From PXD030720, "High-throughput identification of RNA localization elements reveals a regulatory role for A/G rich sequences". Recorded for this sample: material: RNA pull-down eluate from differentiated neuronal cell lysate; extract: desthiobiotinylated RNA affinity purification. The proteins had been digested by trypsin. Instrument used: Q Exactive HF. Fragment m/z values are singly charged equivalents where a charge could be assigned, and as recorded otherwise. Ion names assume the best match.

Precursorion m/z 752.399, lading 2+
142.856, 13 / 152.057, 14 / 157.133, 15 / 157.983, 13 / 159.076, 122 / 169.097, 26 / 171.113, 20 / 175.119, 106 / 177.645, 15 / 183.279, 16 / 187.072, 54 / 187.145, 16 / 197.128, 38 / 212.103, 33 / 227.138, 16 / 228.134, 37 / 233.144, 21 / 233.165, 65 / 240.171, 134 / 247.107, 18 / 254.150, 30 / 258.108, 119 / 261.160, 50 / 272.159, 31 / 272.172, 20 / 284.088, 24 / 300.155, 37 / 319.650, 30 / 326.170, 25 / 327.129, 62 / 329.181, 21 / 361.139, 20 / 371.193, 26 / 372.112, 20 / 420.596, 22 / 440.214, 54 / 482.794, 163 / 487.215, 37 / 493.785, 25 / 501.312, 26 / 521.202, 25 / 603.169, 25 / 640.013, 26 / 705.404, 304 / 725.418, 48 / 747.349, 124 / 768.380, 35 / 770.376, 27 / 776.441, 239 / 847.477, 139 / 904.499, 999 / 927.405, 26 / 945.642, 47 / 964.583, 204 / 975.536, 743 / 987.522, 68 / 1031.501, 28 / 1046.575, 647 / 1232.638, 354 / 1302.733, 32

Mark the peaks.
| m/z | ion |
|---|---|
| 904.499 | y9 |
| 975.536 | y10 |
| 1046.575 | y11 |
| 1232.638 | y13 |
| 705.404 | y6 |
| 776.441 | y7 |
| 847.477 | y8 |
| 159.076 | b2 |
| 258.108 | internal GEA |
| 175.119 | y1 |
| 187.072 | internal GE |
| 440.214 | b5-H2O |
| 300.155 | internal LGE |
| 272.159 | b3 |
| 254.150 | b3-H2O |
| 371.193 | internal ALGE |
| 501.312 | y4 |
| 329.181 | b4 |
| 171.113 | internal LG |

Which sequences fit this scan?
SALGEAAGAAGFNVLR [99%]

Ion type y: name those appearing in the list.
y1, y4, y6, y7, y8, y9, y10, y11 and y13.